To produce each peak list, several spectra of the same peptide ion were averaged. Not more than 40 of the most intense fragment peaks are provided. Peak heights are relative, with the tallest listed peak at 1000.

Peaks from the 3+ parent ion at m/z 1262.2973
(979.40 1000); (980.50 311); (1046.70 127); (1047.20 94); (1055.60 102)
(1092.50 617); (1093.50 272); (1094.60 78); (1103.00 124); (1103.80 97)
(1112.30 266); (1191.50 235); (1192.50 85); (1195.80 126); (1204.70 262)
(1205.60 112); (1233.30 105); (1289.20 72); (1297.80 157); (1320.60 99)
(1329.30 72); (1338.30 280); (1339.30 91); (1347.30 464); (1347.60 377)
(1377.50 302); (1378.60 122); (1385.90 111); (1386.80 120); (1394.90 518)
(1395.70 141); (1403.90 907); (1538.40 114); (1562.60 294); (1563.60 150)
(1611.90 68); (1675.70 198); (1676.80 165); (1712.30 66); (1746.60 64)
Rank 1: LGTIRPSSSVM(+15.99)NMNEIYTVLGQGEVLPTAFEASEK
Est. probability: 0.45
Close rivals: LGTIRPSSSVMNM(+15.99)NEIYTVLGQGEVLPTAFEASEK (0.45)
The doubt is over which residue is modified.
Source protein: Tubulointerstitial nephritis antigen-like (Tinagl1, Q9EQT5); Taxon: Rattus norvegicus
Explained peaks (top candidate): [(979.40, "y9"), (1092.50, "y10"), (1191.50, "y11"), (1377.50, "y13"), (1562.60, "y15"), (1675.70, "y16"), (1055.60, "b19++"), (1112.30, "b20++"), (1204.70, "b22++"), (1233.30, "b23++"), (1297.80, "b24++"), (1347.30, "b25++"), (1403.90, "b26++"), (1538.40, "b29++"), (1611.90, "b30++"), (1712.30, "b32++"), (1103.00, "b20-H2O++"), (1320.60, "y12 or y24++"), (980.50, "y9 isotope"), (1093.50, "y10 isotope"), (1192.50, "y11 isotope"), (1378.60, "y13 isotope"), (1563.60, "y15 isotope"), (1676.80, "y16 isotope")]

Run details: Biological source: Rattus norvegicus. Ions fragmented via CID. Fragments were measured at unit resolution, so match them within 0.5 m/z.